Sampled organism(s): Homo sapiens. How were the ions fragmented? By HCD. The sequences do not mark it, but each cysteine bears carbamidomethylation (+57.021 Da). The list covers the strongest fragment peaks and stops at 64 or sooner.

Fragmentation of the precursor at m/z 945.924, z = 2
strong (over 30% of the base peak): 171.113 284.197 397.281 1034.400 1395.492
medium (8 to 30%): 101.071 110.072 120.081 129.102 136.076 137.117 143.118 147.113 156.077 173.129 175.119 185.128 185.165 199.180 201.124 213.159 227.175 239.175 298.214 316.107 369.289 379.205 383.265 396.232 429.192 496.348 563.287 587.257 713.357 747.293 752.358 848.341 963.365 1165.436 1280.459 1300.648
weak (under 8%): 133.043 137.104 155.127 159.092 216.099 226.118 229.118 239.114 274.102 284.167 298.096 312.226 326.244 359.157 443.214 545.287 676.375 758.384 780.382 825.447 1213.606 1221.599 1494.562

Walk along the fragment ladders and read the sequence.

For precursor m/z 945.924 and charge 2+: neutral mass 1889.833 Da.

y-ion series, C-terminus onward, starting at 19.018 (water plus a proton):
y1 156.077: +137.059 = H
y2 316.107: +160.030 = C(+57.02)
y3 429.192: +113.085 = L/I
y5 587.257: +158.065 = a gap (could be A + S, or G + T, in either order)
y6 747.293: +160.036 = C(+57.02)
y7 848.341: +101.048 = T
y8 963.365: +115.024 = D
y9 1034.400: +71.035 = A
y10 1165.436: +131.036 = M
y11 1280.459: +115.023 = D
y12 1395.492: +115.033 = D
y13 1494.562: +99.070 = V
Between the last y ion and the whole peptide (MH+): 396.28 = a gap of unknown composition

For the b series, read from the N-terminus and start from a proton (1.007):
b2 171.113: +170.106 = a gap (could be A + V, or G + L/I, in either order)
b3 284.197: +113.084 = L/I
b4 397.281: +113.084 = L/I
b5 496.348: +99.067 = V

Partial sequence: [170.106 Da]LLVDDMADTC[158.065 Da]LCH. Each L may be isoleucine.

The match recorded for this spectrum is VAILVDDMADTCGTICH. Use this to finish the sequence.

170.106: VA, 170.106 by calculation
158.065: GT, 158.069 by calculation
Calculated mass 1889.832 Da; observed 1889.833 Da.

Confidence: 99%
Identified fragments: y1 (156.077) | y2 (316.107) | y3 (429.192) | y5 (587.257) | y6 (747.293) | y7 (848.341) | y8 (963.365) | y9 (1034.400) | y10 (1165.436) | y11 (1280.459) | y12 (1395.492) | y13 (1494.562) | b2 (171.113) | b3 (284.197) | b4 (397.281) | b5 (496.348) | y2-H2O (298.096) | a2 (143.118) | a4 (369.289) | int. AI (185.128) | int. LV-CO (185.165) | int. IL-CO (199.180) | int. LV (213.159) | int. IL (227.175) | int. AIL (298.214) | int. ILV (326.244) | int. LVDD (443.214) | H immonium (110.072) | C(cam) immonium (133.043)